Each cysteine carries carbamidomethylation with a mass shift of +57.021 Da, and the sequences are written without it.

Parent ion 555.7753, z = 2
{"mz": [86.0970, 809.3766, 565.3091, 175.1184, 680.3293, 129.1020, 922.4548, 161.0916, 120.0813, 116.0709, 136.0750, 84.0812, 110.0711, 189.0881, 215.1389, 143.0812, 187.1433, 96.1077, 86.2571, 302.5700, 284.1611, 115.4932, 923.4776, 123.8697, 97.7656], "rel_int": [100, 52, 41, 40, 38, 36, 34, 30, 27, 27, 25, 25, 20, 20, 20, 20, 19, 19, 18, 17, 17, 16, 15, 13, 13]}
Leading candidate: STLEDYQVR
Reliability: 0.99
Error: +0.7 ppm
Intensity explained: 62%
Organism: Aspergillus brasiliensis
Neutral mass: 1109.536 Da
Order taken from the database: S1-T2, Y6-V8
Ion assignments: L/I immonium = 86.0970; Y immonium = 136.0750; a2 = 161.0916; y1 = 175.1184; internal TL-CO = 187.1433; b2 = 189.0881; internal TL = 215.1389; b3-H2O = 284.1611; y4 = 565.3091; y5 = 680.3293; y6 = 809.3766; y7 = 922.4548

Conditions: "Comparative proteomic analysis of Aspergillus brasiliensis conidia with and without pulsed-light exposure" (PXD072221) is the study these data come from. The sample under study is from Aspergillus brasiliensis CBS 101740. Protease for the digest: trypsin. The measurements were made on Q Exactive HF.